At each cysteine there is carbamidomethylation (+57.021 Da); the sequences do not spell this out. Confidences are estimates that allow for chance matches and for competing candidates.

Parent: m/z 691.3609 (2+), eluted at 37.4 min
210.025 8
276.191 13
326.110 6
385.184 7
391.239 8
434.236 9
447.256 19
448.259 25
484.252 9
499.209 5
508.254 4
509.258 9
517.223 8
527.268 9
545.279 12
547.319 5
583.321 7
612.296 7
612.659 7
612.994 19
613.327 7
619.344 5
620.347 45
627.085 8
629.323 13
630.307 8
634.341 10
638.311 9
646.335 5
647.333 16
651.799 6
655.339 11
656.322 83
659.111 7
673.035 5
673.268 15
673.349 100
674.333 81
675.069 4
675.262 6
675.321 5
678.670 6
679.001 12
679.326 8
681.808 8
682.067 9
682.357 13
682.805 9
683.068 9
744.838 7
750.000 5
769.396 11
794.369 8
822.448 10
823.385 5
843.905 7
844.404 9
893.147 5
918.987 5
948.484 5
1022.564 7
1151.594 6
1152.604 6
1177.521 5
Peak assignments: 434.236 (y4), 547.319 (y5 +L), 822.448 (y7 +QF), 1022.564 (y9 +SL), 1151.594 (y10 +E), 948.484 (b8), 682.357 (prec-H2O(2+)), 1152.604 (y10 iso1)
Rank 1: MVESLQFLTTGR
Certainty: very likely
Elemental formula: C60H100N16O19S | Calculated mass: 1380.7071 Da | Mass error: +0.1 ppm | Explained intensity: 7% | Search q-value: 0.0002 | Precursor neutral mass: 1380.707 Da

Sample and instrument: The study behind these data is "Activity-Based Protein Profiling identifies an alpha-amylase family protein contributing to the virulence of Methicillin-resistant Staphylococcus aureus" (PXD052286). The sample is from Staphylococcus aureus. Live cells labelled with biotinylated probes (2 µM) or DMSO, lysed in RIPA, streptavidin enrichment, on-bead trypsin digestion, C18 cleanup; nanoLC C18 60 min gradient, Orbitrap Exploris 480 DDA Top20; Proteome Discoverer 2.5. Conditions of this sample: strain: USA300 JE2; material: cells; medium: tryptic soy agar with 100 mM MgCl2; time: 24 h growth; extract: streptavidin enrichment of probe-labelled proteins. The proteins were cleaved with trypsin. Fragmentation used: CID.